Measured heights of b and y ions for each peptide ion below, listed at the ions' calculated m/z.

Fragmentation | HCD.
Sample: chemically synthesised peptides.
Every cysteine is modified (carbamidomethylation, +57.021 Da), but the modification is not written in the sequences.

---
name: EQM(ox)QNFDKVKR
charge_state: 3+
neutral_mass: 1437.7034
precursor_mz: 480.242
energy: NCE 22
x: [175.119,201.645,258.108,265.692,303.214,323.206,396.740,402.282,405.144,453.761,517.791,530.377,591.308,632.803,645.404,655.338,792.473,909.341]
y: [8.4,0.8,15.6,21.9,3.8,8.5,17.2,3.8,2.5,49.1,55.3,2.5,100.0,1.0,1.4,3.1,0.4,0.8]
assignment: ["y1","y3²⁺","b2","y4²⁺","y2","y5²⁺","y6²⁺","y3","b3","y7²⁺","y8²⁺","y4","y9²⁺","b10²⁺","y5","y10²⁺","y6","b7"]

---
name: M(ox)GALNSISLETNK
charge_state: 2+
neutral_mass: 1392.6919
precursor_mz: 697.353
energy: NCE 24
x: [147.113,205.064,261.156,276.101,362.203,389.185,491.246,503.228,503.264,559.806,590.260,604.330,691.362,703.344,790.376,804.446,891.478,903.460,1005.521,1032.503,1118.605,1133.551,1189.642,1246.664]
y: [4.8,50.5,8.9,80.7,21.9,28.9,28.2,17.2,1.0,2.5,10.0,14.9,81.4,11.0,3.2,31.7,56.6,3.6,100.0,7.0,75.6,3.2,13.0,10.9]
assignment: ["y1","b2","y2","b3","y3","b4","y4","b5","y9²⁺","y10²⁺","b6","y5","y6","b7","b8","y7","y8","b9","y9","b10","y10","b11","y11","y12"]

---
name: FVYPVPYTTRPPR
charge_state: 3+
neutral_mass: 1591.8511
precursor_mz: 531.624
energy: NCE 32
x: [175.119,247.144,272.172,369.224,410.207,445.746,494.272,543.806,592.333,673.864,723.399,727.421,890.484,987.537,1086.605]
y: [3.6,19.8,1.3,4.2,1.5,0.5,69.0,14.9,100.0,74.0,4.6,1.8,0.8,11.7,0.7]
assignment: ["y1","b2","y2","y3","b3","y7²⁺","y8²⁺","y9²⁺","y10²⁺","y11²⁺","y12²⁺","y6","y7","y8","y9"]

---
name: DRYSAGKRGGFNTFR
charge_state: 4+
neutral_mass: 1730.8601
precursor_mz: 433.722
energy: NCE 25
x: [161.597,175.119,212.121,260.133,261.619,269.143,272.135,297.138,312.167,322.187,325.648,331.174,350.181,361.533,380.540,399.204,404.220,423.235,433.230,435.199,437.218,470.901,477.749,487.585,519.923,522.231,524.768,537.278,541.796,570.307,593.268,598.302,605.826,649.342,650.289,655.323,705.847]
y: [1.0,16.8,13.5,5.9,5.3,5.2,7.9,2.1,2.5,71.8,1.6,1.6,1.3,1.8,17.2,11.0,9.7,100.0,22.2,17.3,33.0,8.0,7.6,3.5,1.8,37.0,8.3,28.0,9.8,64.7,10.1,41.9,19.7,3.2,3.4,33.6,3.8]
assignment: ["y2²⁺","y1","y3²⁺","b7³⁺","b4²⁺","y4²⁺","b2","b5²⁺","b8³⁺","y2","b6²⁺","b9³⁺","b10³⁺","y9³⁺","y10³⁺","b11³⁺","y11³⁺","y3","y12³⁺","b3","b12³⁺","b13³⁺","y8²⁺","y13³⁺","b14³⁺","b4","b10²⁺","y4","y9²⁺","y10²⁺","b5","b11²⁺","y11²⁺","y12²⁺","b6","b12²⁺","b13²⁺"]

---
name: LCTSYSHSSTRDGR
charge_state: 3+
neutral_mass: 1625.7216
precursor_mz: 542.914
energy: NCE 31
x: [175.119,232.140,274.122,375.170,389.694,458.223,501.739,583.271,626.787,677.311,757.326]
y: [1.5,15.8,12.9,0.9,1.6,1.5,7.5,12.9,28.9,100.0,36.2]
assignment: ["y1","y2","b2","b3","y7²⁺","y8²⁺","y9²⁺","y10²⁺","y11²⁺","y12²⁺","y13²⁺"]

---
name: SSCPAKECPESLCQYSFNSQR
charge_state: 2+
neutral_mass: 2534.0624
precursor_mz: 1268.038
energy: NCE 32
x: [175.119,303.178,335.102,390.210,432.155,503.192,504.252,631.287,651.321,738.353,760.329,888.377,899.366,901.416,920.360,1016.946,1029.475,1052.465,1100.991,1146.455,1180.983,1181.006,1189.505,1224.522,1302.590,1346.572,1389.622,1518.664,1615.717,1775.748,1797.724,1904.790]
y: [9.9,4.3,9.8,9.6,6.0,13.0,12.9,4.9,9.4,26.7,34.4,2.4,2.4,16.4,31.2,34.6,14.9,4.0,100.0,5.0,23.8,23.8,30.1,6.3,13.4,3.6,27.1,6.1,83.4,50.5,4.5,37.6]
assignment: ["y1","y2","b3","y3","b4","b5","y4","b6","y5","y6","b7","y14²⁺","b15²⁺","y7","b8","y16²⁺","y8","y17²⁺","y18²⁺","b10","b20²⁺","y19²⁺","y9","y20²⁺","y10","b12","y11","y12","y13","y14","b15","y15"]